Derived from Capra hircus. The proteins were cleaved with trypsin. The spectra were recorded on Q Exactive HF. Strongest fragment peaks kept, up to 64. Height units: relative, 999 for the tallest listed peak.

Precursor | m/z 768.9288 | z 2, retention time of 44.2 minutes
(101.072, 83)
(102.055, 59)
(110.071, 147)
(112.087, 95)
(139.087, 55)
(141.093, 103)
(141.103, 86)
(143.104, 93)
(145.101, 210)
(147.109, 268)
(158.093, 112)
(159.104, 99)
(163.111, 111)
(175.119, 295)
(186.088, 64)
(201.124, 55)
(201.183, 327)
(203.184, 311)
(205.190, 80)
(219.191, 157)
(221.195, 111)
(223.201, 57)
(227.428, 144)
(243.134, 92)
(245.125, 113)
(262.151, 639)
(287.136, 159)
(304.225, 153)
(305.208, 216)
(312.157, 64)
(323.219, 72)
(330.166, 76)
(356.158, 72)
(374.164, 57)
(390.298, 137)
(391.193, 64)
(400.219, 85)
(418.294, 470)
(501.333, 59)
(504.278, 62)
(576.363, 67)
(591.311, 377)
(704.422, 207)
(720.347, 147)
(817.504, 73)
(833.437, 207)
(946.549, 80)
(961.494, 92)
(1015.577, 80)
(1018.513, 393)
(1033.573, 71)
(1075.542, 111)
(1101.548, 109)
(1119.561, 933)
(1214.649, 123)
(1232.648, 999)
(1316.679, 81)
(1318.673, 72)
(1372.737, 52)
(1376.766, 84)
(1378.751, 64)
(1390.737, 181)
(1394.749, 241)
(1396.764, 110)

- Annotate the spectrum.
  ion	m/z
y1 +R	175.119
y2 +S	262.151
y3 +E	391.193
y4 +L	504.278
y5 +S	591.311
y6 +E	720.347
y7 +L	833.437
y8 +Q	961.494
y9 +G	1018.513
y10 +T	1119.561
b1 +(itraq8)-I	418.294
b3 +TG	576.363
b4 +Q	704.422
b5 +L	817.504
b6 +E	946.549
b7 +S	1033.573
y1-17	158.093
y2-17	245.125
y3-17	374.164
y10-18	1101.548
b2-18	501.333
b7-18	1015.577
a1	390.298
internal GQ	186.088
internal SL	201.124
internal LE	243.134
internal TGQ	287.136
internal LES-18	312.157
internal LES	330.166
internal TGQL	400.219
immonium Q	101.072
immonium E	102.055
immonium R-17	112.087

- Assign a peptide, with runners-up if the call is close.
  1) (itraq8)-ITGQLESLESR [99%]

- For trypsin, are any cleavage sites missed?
  Missed sites: 0.

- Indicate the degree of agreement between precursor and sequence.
  Theory gives m/z 768.9304; the error is then -2.0 ppm.

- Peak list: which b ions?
  b1, b3, b4, b5, b6 and b7.

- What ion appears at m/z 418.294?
  m/z 418.294 = b1; the first residue (I), charge 1+.